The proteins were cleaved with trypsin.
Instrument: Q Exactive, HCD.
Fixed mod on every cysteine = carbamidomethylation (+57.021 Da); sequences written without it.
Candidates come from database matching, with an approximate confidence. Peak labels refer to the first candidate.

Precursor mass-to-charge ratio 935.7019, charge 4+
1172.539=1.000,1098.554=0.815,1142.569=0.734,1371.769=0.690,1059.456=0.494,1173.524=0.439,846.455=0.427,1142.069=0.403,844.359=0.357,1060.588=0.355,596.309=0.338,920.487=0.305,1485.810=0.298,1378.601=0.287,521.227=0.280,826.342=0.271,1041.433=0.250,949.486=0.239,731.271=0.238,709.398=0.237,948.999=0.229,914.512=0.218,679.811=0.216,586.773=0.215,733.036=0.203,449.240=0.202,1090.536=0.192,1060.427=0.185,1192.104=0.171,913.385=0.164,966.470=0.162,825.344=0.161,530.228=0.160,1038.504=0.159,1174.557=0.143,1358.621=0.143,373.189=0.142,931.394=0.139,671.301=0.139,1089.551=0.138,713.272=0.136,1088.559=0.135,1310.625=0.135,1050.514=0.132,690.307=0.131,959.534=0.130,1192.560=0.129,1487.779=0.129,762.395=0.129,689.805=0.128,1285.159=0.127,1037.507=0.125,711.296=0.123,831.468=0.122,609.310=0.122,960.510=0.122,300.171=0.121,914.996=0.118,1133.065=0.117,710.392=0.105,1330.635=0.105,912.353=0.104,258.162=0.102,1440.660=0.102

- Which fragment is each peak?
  {"449.240": "y5", "596.309": "y6", "709.398": "y7", "846.455": "y8", "959.534": "y9", "1060.588": "y10", "1371.769": "y13", "1485.810": "y14", "920.487": "y17 2+", "948.999": "y18 2+", "1098.554": "y21 2+", "1142.069": "y22 2+", "731.271": "b7", "844.359": "b8", "931.394": "b9", "1059.456": "b10", "530.228": "b10 2+", "1172.539": "b11", "586.773": "b11 2+", "1358.621": "b12", "679.811": "b12 2+", "1089.551": "y21-H2O 2+", "1133.065": "y22-H2O 2+", "713.272": "b7-H2O", "826.342": "b8-H2O", "913.385": "b9-H2O", "1041.433": "b10-H2O", "521.227": "b10-H2O 2+", "671.301": "b12-NH3 2+", "1440.660": "b13-NH3", "300.171": "int IW", "373.189": "int WVS", "1142.569": "y22 2+ isotope"}

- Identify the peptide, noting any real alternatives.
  {"NGHDYGSISQIWVSPSDGPQENPTITIHLFGSASK": "99%"}

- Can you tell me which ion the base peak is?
  m/z 1172.539 is due to b11, that is, the first 11 residues (NGHDYGSISQI), charge 1+.